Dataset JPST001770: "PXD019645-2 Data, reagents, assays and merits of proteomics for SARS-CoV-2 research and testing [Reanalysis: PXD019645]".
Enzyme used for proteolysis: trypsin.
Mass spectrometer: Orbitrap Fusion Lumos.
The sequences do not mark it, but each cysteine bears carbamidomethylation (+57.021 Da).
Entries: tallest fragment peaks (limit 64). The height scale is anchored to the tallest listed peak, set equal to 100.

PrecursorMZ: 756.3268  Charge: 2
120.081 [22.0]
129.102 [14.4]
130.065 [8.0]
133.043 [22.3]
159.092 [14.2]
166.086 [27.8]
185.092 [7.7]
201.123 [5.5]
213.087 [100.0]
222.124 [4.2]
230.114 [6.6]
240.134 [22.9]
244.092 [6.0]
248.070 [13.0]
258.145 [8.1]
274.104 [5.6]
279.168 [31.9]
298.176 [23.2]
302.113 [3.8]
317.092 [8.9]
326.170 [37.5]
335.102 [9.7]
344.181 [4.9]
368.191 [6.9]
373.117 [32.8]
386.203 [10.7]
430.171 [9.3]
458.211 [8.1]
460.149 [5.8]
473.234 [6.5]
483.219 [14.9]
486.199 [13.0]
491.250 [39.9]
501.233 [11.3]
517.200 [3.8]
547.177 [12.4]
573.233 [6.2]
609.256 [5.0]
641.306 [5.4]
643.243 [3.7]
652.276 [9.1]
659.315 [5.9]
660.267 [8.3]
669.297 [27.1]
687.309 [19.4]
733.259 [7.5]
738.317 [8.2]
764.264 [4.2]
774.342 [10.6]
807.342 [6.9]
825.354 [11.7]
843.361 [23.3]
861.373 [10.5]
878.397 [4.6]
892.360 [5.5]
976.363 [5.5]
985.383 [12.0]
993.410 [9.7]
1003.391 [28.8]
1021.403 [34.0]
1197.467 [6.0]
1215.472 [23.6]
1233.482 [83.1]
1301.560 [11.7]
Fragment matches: 166.086 y1 +F | 279.168 y2 +I | 491.250 y4 +PD | 738.317 y6 +SC | 258.145 b2 +EK | 386.203 b3 +Q | 501.233 b4 +D | 687.309 b5 +W | 774.342 b6 +S | 861.373 b7 +S | 1021.403 b8 +C | 1233.482 b10 +PD | 473.234 y4-H2O | 993.410 y8-H2O | 240.134 b2-H2O | 368.191 b3-H2O | 483.219 b4-H2O | 669.297 b5-H2O | 843.361 b7-H2O | 1003.391 b8-H2O | 1215.472 b10-H2O | 659.315 a5 | 185.092 internal-PD-CO | 213.087 internal-PD | 244.092 internal-QD | 248.070 internal-SC | 302.113 internal-DW | 317.092 internal-SSC-H2O | 326.170 internal-PDI | 335.102 internal-SSC | 373.117 internal-CPD | 430.171 internal-QDW | 460.149 internal-SCPD | 486.199 internal-CPDI | 120.081 imm F | 133.043 imm C(cam) | 159.092 imm W
Proposed sequence: EKQDWSSCPDIF (0.99)
Modifications: only the fixed ones
Precursor error: -0.5 ppm
Matched intensity: 79%
Bonds covered: 9 of 11
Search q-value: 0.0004
Observed mass: 1510.639 Da
Order not shown by the fragments: E1-K2, P9-D10